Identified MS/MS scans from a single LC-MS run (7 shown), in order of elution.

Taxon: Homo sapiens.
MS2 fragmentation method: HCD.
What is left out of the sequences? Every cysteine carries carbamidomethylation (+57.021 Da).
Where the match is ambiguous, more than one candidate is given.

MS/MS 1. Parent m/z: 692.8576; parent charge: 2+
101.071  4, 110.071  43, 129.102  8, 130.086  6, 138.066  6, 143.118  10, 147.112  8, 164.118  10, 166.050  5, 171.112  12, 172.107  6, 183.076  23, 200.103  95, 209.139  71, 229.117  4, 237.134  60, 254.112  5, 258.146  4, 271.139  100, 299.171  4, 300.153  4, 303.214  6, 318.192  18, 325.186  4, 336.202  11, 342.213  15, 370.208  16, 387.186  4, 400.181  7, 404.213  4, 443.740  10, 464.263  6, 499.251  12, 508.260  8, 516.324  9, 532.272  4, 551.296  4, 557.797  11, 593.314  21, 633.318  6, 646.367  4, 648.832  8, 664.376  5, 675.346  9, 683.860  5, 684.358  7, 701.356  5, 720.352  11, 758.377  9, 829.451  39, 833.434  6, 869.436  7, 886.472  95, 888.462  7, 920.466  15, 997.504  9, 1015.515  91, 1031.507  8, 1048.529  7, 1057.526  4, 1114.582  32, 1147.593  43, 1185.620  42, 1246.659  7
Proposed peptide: AQAVEGPSENVRK
Estimated probability: 0.90
Organism: Homo sapiens
Order not shown by the fragments: A1-Q2, P7-E9, N10-V11
Peak labels: 101.071 = immonium Q, 129.102 = y1-H2O, 130.086 = y1-NH3, 143.118 = int(AV-CO), 147.112 = y1, 171.112 = int(AV), 172.107 = a2, 183.076 = b2-NH3, 200.103 = b2, 229.117 = int(VE), 254.112 = b3-NH3, 271.139 = b3, 299.171 = int(QAV), 300.153 = int(AVE), 303.214 = y2, 342.213 = a4, 370.208 = b4, 443.740 = y8 2+, 499.251 = b5, 508.260 = y9 2+, 516.324 = y4, 557.797 = y10 2+, 593.314 = y11 2+, 648.832 = y12-NH3 2+, 683.860 = parent-H2O 2+, 684.358 = parent-H2O 2+ isotope, 829.451 = y7, 886.472 = y8, 997.504 = y9-H2O, 1015.515 = y9, 1114.582 = y10, 1185.620 = y11

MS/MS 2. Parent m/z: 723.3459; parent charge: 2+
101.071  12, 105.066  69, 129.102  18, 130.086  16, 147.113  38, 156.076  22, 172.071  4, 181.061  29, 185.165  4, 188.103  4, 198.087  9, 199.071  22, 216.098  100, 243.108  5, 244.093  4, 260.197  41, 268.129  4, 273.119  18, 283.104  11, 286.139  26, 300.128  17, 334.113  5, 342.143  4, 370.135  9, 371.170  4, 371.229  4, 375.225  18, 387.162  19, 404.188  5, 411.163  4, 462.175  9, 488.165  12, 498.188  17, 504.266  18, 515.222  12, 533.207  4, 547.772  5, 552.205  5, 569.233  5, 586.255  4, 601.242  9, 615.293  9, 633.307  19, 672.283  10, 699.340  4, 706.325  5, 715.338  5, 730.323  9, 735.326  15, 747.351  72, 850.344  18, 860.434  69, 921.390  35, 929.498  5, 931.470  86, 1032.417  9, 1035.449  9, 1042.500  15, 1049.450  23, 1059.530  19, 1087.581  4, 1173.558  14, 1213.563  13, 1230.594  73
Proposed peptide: SQGNQALNEEDIK
Estimated probability: 0.99
Organism: Homo sapiens
Order not shown by the fragments: S1-Q2
Peak labels: 101.071 = immonium Q, 129.102 = y1-H2O, 130.086 = y1-NH3, 147.113 = y1, 172.071 = int(GN), 188.103 = a2, 198.087 = b2-H2O, 199.071 = b2-NH3, 216.098 = b2, 243.108 = int(NQ), 244.093 = int(NE), 260.197 = y2, 273.119 = b3, 300.128 = int(QGN), 370.135 = b4-NH3, 371.170 = int(GNQA), 375.225 = y3, 387.162 = b4, 488.165 = int(NEED), 504.266 = y4, 515.222 = b5, 569.233 = b6-NH3, 586.255 = b6, 615.293 = y5-H2O, 633.307 = y5, 699.340 = b7, 730.323 = y6-NH3, 747.351 = y6, 860.434 = y7, 931.470 = y8, 1042.500 = y9-NH3, 1059.530 = y9, 1213.563 = y11-NH3, 1230.594 = y11

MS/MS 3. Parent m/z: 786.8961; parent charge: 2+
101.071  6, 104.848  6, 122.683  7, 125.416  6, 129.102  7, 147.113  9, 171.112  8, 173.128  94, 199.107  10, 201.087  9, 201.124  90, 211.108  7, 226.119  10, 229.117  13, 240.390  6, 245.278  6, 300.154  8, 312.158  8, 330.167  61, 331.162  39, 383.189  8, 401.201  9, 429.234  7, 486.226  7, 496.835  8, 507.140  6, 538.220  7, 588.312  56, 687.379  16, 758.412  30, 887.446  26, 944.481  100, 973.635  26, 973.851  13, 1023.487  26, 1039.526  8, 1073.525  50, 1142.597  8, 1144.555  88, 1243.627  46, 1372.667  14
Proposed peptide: TVEVAEGEAVRTPQS
Estimated probability: 0.99
Organism: Homo sapiens
Order not shown by the fragments: T1-V2, G7-E8, R11-T12, P13-S15
Peak labels: 101.071 = immonium Q, 171.112 = int(VA), 173.128 = a2, 199.107 = int(TP), 201.087 = int(AE), 201.124 = b2, 211.108 = int(VE-H2O), 226.119 = int(PQ), 229.117 = int(VE), 300.154 = int(EVA), 312.158 = b3-H2O, 330.167 = b3, 331.162 = y3, 429.234 = b4, 588.312 = y5, 687.379 = y6, 758.412 = y7, 944.481 = y9, 1073.525 = y10, 1144.555 = y11, 1243.627 = y12, 1372.667 = y13

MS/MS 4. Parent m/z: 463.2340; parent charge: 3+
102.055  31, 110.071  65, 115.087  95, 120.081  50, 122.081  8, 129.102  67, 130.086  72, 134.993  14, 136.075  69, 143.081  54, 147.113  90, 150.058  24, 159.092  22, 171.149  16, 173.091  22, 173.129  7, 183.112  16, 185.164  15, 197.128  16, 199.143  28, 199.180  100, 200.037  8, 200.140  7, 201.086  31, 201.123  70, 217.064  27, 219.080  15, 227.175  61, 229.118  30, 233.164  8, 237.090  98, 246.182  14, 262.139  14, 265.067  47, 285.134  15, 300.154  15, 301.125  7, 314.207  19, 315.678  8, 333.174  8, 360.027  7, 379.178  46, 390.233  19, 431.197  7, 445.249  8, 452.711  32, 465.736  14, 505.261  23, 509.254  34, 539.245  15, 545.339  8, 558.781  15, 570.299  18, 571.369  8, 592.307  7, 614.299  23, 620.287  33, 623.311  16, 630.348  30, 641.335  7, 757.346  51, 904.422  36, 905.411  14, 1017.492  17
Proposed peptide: AAEVLFHDDGSVK
Estimated probability: 0.99
Organism: Homo sapiens
Order not shown by the fragments: G10-S11
Peak labels: 102.055 = immonium E, 110.071 = immonium H, 115.087 = a2, 120.081 = immonium F, 129.102 = y1-H2O, 130.086 = y1-NH3, 143.081 = b2, 147.113 = y1, 173.091 = int(AE-CO), 201.086 = int(AE), 201.123 = int(EV-CO), 229.118 = int(EV), 246.182 = y2, 285.134 = int(FH), 300.154 = int(AEV), 379.178 = y7 2+, 390.233 = y4, 452.711 = y8 2+, 505.261 = y5, 509.254 = y9 2+, 558.781 = y10 2+, 614.299 = y11-H2O 2+, 620.287 = y6, 623.311 = y11 2+, 757.346 = y7, 904.422 = y8, 1017.492 = y9

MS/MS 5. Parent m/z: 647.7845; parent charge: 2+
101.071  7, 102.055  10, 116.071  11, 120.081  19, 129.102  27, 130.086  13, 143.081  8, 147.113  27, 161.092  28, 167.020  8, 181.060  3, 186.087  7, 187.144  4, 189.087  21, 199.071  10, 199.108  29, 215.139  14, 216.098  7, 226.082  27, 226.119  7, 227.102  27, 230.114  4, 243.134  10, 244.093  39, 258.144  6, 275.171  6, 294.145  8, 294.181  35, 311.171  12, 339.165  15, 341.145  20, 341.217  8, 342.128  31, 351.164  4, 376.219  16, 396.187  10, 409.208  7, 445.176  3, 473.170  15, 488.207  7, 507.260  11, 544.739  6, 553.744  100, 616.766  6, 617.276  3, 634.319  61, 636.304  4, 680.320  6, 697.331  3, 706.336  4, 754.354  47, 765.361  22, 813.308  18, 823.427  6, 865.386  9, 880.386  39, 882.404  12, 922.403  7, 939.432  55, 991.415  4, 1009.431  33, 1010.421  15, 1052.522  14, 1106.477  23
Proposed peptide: TSPEDMPQDFK
Estimated probability: 0.99
Organism: Homo sapiens
Order not shown by the fragments: T1-S2, P7-Q8
Peak labels: 101.071 = immonium Q, 102.055 = immonium E, 120.081 = immonium F, 129.102 = y1-H2O, 130.086 = y1-NH3, 147.113 = y1, 161.092 = a2, 189.087 = b2, 199.108 = int(PE-CO), 216.098 = int(QD-CO), 226.119 = int(PQ), 227.102 = int(PE), 244.093 = int(QD), 258.144 = a3, 294.181 = y2, 341.145 = int(PQD), 342.128 = int(PED), 409.208 = y3, 473.170 = int(PEDM), 544.739 = y9-H2O 2+, 553.744 = y9 2+, 634.319 = y5, 765.361 = y6, 880.386 = y7, 991.415 = y8-H2O, 1009.431 = y8, 1106.477 = y9

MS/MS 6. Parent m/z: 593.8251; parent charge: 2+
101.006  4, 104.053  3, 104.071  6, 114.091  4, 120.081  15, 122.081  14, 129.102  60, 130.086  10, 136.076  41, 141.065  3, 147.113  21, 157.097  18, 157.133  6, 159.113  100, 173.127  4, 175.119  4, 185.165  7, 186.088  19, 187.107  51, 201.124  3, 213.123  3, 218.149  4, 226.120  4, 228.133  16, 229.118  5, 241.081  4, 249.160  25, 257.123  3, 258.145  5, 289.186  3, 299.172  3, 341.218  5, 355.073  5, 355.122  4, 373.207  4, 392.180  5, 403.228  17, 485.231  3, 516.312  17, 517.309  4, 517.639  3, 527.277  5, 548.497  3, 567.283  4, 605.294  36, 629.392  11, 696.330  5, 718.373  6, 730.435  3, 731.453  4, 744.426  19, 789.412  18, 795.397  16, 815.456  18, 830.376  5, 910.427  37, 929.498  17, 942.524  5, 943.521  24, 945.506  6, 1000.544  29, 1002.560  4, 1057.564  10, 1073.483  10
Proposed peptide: SVANADIINAAK
Estimated probability: 0.99
Organism: Homo sapiens
Order not shown by the fragments: S1-V2
Peak labels: 129.102 = y1-H2O, 130.086 = y1-NH3, 147.113 = y1, 159.113 = a2, 187.107 = b2, 201.124 = y2-NH3, 218.149 = y2, 257.123 = int(ANA), 258.145 = b3, 289.186 = y3, 299.172 = int(INA), 341.218 = int(IIN), 403.228 = y4, 516.312 = y5, 629.392 = y6, 744.426 = y7, 815.456 = y8, 929.498 = y9, 1000.544 = y10

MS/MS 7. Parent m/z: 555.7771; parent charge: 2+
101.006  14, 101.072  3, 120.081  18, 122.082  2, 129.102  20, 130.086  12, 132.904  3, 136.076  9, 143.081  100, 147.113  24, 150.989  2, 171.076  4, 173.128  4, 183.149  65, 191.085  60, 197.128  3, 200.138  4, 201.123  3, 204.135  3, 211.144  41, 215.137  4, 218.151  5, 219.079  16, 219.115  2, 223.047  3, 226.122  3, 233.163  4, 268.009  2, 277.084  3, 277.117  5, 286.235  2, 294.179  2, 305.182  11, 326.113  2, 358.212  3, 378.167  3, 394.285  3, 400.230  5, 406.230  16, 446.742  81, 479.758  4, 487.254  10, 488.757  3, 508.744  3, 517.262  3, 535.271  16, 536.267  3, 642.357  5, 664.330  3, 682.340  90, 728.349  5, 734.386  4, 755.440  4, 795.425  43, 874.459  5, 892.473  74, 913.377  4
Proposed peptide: SMPLFETSAK
Estimated probability: 0.99
Organism: Homo sapiens
Order not shown by the fragments: S1-M2
Peak labels: 120.081 = immonium F, 129.102 = y1-H2O, 130.086 = y1-NH3, 147.113 = y1, 183.149 = int(PL-CO), 191.085 = a2, 200.138 = y2-H2O, 201.123 = y2-NH3, 211.144 = int(PL), 218.151 = y2, 219.079 = b2, 277.117 = int(FE), 305.182 = y3, 358.212 = int(PLF), 378.167 = int(FET), 406.230 = y4, 446.742 = y8 2+, 487.254 = int(PLFE), 517.262 = y5-H2O, 535.271 = y5, 664.330 = y6-H2O, 682.340 = y6, 795.425 = y7, 874.459 = y8-H2O, 892.473 = y8